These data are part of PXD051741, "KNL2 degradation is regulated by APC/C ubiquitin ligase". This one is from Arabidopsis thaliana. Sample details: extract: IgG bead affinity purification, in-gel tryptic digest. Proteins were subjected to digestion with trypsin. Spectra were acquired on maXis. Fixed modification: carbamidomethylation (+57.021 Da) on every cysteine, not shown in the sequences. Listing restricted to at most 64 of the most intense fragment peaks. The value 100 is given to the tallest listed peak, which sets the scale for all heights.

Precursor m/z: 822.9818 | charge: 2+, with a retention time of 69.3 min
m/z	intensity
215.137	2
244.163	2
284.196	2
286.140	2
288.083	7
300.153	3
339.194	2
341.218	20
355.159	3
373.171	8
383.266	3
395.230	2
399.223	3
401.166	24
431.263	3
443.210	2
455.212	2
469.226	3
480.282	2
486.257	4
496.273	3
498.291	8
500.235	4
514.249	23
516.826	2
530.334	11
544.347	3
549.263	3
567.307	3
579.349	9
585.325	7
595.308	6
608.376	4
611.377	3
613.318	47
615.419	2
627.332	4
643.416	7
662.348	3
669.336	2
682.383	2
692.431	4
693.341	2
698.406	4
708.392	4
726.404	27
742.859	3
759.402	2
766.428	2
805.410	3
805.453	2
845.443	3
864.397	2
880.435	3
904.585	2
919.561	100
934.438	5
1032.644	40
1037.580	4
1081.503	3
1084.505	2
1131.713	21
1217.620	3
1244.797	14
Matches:
* DDGILVIPTLPAVPPK [0.99]
Modified residues: none | Chemical formula: C77H129N17O22 | Calculated monoisotopic mass: 1643.9498 Da | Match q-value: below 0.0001 | Precursor neutral mass: 1643.949 Da | Stretches of unproven order: D1-G3, P8-L10, P11-V13, P15-K16
Peak labels:
ion	m/z
internal TL	215.137
y2	244.163
internal GIL	284.196
internal DGI	286.140
b3	288.083
y3	341.218
a4	373.171
internal GILV	383.266
internal DGIL	399.223
b4	401.166
internal PTLPA	480.282
a5	486.257
b5	514.249
y10 2+	516.826
internal PTLPAV	579.349
a6	585.325
b6-H2O	595.308
y6	608.376
b6	613.318
a7	698.406
b7-H2O	708.392
b7	726.404
y9	919.561
y10	1032.644
b10	1037.580
y11	1131.713
y12	1244.797